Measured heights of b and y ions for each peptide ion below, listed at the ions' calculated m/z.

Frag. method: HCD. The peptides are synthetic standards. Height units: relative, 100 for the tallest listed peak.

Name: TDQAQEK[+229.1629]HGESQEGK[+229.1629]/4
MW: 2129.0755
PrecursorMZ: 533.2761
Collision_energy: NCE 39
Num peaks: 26
188.642 3 y1++
217.082 21 b2
217.152 7 y2++
345.140 6 b3
376.276 25 y1
416.178 3 b4
433.297 100 y2
486.609 3 y9+++
529.623 2 y10+++
550.780 4 y8++
562.340 47 y3
572.309 4 y11+++
584.301 6 b8++
595.988 16 y12+++
612.812 17 b9++
638.674 9 y13+++
677.017 14 y14+++
677.333 21 b10++
690.398 3 y4
720.849 8 b11++
777.430 13 y5
784.879 4 b12++
793.931 3 y10++
906.473 3 y6
963.494 8 y7
1100.553 3 y8

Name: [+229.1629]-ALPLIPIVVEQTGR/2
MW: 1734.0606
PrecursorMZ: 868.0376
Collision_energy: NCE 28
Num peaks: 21
175.119 2 y1
301.207 34 b1
414.291 100 b2
461.247 7 y4
499.785 1 y9++
511.344 2 b3
590.289 2 y5
624.428 13 b4
689.358 2 y6
717.938 3 y13++
737.512 37 b5
788.426 1 y7
947.649 2 b7
998.563 40 y9
1046.718 2 b8
1111.647 5 y10
1145.786 2 b9
1224.731 3 y11
1274.828 3 b10
1321.784 63 y12
1434.868 8 y13

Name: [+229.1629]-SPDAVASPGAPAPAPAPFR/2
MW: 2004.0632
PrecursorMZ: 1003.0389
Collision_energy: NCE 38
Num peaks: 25
175.119 15 y1
317.202 88 b1
419.240 12 y3
490.277 3 y4
529.282 100 b3
587.330 20 y5
600.319 49 b4
658.367 2 y6
699.387 36 b5
755.420 16 y7
770.425 30 b6
826.457 3 y8
857.457 23 b7
923.510 26 y9
1011.531 5 b9
1051.568 7 y11
1082.568 10 b10
1148.621 43 y12
1235.653 17 y13
1250.658 3 b12
1306.690 27 y14
1405.759 7 y15
1418.748 1 b14
1476.796 23 y16
1688.875 12 y18

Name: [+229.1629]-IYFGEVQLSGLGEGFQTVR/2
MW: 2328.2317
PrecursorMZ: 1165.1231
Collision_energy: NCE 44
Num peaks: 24
175.119 51 y1
274.187 10 y2
343.254 100 b1
375.235 7 y3
503.294 5 y4
506.318 48 b2
650.362 4 y5
653.386 17 b3
707.383 26 y6
710.407 20 b4
836.426 3 y7
839.450 53 b5
893.448 7 y8
938.518 17 b6
1006.532 2 y9
1063.553 6 y10
1066.577 16 b7
1150.585 8 y11
1179.661 2 b8
1263.669 4 y12
1266.693 2 b9
1391.728 5 y13
1490.796 3 y14
1823.929 2 y17

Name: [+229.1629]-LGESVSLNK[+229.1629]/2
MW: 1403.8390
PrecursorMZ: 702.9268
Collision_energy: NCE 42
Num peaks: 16
343.254 100 b1
376.276 98 y1
400.276 49 b2
490.319 71 y2
529.318 88 b3
603.403 31 y3
616.350 92 b4
690.435 62 y4
715.419 44 b5
789.503 14 y5
802.451 55 b6
876.535 23 y6
915.535 14 b7
1005.578 3 y7
1029.578 10 b8
1062.599 17 y8

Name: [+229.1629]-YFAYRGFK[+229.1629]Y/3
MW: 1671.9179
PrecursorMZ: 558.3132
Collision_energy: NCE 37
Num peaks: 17
182.081 8 y1
393.234 37 b1
450.269 5 y5++
465.755 20 b5++
494.266 4 b6++
531.800 4 y6++
539.339 45 y2
540.302 56 b2
567.319 8 y7++
611.339 100 b3
640.853 36 y8++
686.407 20 y3
743.429 97 y4
774.402 37 b4
899.530 3 y5
1133.630 3 y7
1134.593 9 b7

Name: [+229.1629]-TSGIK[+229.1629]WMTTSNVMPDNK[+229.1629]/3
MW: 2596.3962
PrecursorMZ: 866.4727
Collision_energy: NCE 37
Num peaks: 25
331.218 8 b1
351.703 8 y4++
376.276 23 y1
418.250 5 b2
473.310 20 b5++
475.271 5 b3
490.319 57 y2
566.350 19 b6++
588.355 7 b4
605.346 9 y3
631.870 19 b7++
682.394 12 b8++
702.398 89 y4
732.918 9 b9++
776.434 20 b10++
833.439 100 y5
882.990 27 b12++
932.507 7 y6
945.613 5 b5
948.510 10 b13++
1005.531 3 y13++
1046.550 5 y7
1054.550 5 b15++
1133.582 5 y8
1335.678 3 y10